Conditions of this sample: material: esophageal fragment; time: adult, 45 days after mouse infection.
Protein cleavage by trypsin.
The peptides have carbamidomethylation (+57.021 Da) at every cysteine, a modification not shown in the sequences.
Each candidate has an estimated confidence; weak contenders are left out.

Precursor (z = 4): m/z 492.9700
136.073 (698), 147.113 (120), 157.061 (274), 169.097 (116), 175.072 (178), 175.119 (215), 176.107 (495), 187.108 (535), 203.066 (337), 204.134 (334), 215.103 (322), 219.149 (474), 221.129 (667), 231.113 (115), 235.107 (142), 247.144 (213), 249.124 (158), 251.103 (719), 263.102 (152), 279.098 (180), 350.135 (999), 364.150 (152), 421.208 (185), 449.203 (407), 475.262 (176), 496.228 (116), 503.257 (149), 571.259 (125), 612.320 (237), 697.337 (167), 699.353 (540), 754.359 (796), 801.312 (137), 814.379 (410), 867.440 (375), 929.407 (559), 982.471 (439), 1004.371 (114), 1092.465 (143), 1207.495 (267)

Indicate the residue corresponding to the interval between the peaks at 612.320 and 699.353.
The interval measures 87.033 and matches serine (S), residue mass 87.032.

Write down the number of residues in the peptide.
A total of 17 residues.

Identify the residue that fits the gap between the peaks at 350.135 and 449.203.
Delta = 99.068; match: valine (V) (residue mass 99.068).

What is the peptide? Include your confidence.
SDFVVDVDYDDSHRDGK
Conf.: almost certain
Not ruled out: -

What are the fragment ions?
* 350.135 = b3+
* 251.103 = internal DY-CO
* 136.073 = Y immonium
* 929.407 = y8+
* 699.353 = y6+
* 187.108 = y2-NH3+
* 219.149 = internal FV-CO
* 814.379 = y7+
* 449.203 = b4+
* 203.066 = b2+
* 204.134 = y2+
* 215.103 = internal VD
* 1207.495 = y10+
* 612.320 = y5+
* 247.144 = internal FV
* 421.208 = a4+
* 279.098 = internal DY
* 175.072 = a2+
* 475.262 = y4+
* 263.102 = internal DF
* 1092.465 = y9+
* 235.107 = internal DF-CO
* 147.113 = y1+
* 496.228 = internal DSHR
Another precursor seems to contribute: FTTFDLGGHEQAR [z=3] - y1+ 175.119, b2+ 249.124, y4+ 503.257, y6+ 697.337, y7+ 754.359, y8+ 867.440, y9+ 982.471